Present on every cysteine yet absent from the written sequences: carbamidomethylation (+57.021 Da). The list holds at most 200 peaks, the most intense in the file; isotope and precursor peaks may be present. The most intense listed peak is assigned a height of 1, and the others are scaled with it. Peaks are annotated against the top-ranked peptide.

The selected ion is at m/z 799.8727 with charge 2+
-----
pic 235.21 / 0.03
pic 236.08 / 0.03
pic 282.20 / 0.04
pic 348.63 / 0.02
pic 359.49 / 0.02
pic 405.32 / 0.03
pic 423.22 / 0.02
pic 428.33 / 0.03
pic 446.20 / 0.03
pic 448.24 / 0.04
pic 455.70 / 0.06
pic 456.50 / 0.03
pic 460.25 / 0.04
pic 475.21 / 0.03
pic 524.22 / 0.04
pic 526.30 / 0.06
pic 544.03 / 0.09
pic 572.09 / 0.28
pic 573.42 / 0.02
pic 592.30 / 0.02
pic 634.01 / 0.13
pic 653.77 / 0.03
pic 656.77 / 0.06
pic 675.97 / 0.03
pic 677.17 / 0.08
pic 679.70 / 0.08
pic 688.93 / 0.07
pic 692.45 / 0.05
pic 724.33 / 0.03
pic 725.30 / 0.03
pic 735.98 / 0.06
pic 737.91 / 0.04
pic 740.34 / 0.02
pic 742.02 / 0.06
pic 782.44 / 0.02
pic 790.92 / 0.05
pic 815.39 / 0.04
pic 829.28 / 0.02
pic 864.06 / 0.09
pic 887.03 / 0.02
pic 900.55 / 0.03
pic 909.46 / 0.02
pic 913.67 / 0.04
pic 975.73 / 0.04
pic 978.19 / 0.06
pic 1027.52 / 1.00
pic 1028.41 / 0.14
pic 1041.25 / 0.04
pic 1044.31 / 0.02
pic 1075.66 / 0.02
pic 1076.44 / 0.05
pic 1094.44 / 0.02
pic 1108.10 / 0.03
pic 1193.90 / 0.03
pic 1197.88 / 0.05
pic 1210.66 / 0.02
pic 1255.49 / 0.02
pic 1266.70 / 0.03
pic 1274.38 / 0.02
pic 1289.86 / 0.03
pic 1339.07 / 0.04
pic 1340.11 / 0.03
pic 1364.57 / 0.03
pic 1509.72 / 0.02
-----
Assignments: 460.25 = y4 | 573.42 = y5 +L | 1027.52 = y9 | 1364.57 = y12 +S(+79.97)GI | 572.09 = b5 | 1266.70 = y12-H3PO4 | 634.01 = y12-H3PO4++ | 815.39 = b8-H3PO4 | 544.03 = a5 | 790.92 = precursor-H2O++ | 1028.41 = y9 iso1
Call: M(+15.99)SS(+79.97)GIPEDLLAELK
Confidence: high, 98%
Modifications: oxidation on M1 and phosphorylation on S3
Chemical formula: C65H112N15O27PS
Precursor error: -0.1 ppm
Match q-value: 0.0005

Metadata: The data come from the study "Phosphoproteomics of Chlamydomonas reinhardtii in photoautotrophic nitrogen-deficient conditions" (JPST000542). Recorded for this sample: organism: Chlamydomonas reinhardtii; material: cells; genotype: tar1-1 mutant; medium: photoautotrophic, nitrogen-deficient, air with 5% CO2. enzyme=trypsin. Instrument of acquisition: LTQ Orbitrap. Fragment m/z values are accurate only to about 0.5.